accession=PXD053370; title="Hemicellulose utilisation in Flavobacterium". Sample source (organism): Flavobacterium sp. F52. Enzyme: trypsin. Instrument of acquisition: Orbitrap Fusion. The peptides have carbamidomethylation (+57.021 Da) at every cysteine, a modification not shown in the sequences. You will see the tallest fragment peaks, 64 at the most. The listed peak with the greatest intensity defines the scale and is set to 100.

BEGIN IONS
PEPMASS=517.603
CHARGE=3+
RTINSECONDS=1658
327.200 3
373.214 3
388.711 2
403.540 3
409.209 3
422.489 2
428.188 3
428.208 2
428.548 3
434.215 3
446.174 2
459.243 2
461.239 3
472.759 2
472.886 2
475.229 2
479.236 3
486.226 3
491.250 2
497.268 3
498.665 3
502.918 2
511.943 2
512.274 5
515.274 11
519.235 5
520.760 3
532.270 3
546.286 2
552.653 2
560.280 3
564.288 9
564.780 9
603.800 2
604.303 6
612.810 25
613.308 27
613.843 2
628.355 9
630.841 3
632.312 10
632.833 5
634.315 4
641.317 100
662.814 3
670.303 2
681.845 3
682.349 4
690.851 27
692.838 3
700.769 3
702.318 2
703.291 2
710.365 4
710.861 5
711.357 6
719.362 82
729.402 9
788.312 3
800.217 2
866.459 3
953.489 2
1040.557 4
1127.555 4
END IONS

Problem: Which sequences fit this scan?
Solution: IGVGPSSSHTLGPWR
Conf.: near certain, 99%

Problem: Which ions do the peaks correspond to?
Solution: 327.200 b(4), 515.274 y(4), 520.760 y(9)++, 603.800 y(11)-H2O++, 612.810 y(11)++, 613.308 y(11)++ M+1, 628.355 y(5), 632.312 y(12)-H2O++, 641.317 y(12)++, 681.845 y(13)-H2O++, 682.349 y(13)-H2O++ M+1, 690.851 y(13)++, 719.362 y(14)++, 729.402 y(6), 866.459 y(7), 953.489 y(8), 1127.555 y(10)

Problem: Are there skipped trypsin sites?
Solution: The peptide contains none.

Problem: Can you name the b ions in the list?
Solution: b4.

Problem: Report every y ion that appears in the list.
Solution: y4, y5, y6, y7, y8, y9, y10, y11, y12, y13 and y14.

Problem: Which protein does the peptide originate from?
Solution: L-serine dehydratase (BWK62_04995, A0A246GBX3, Flavobacterium columnare), residues 13 to 27; it is shared, with other genes numbering 6.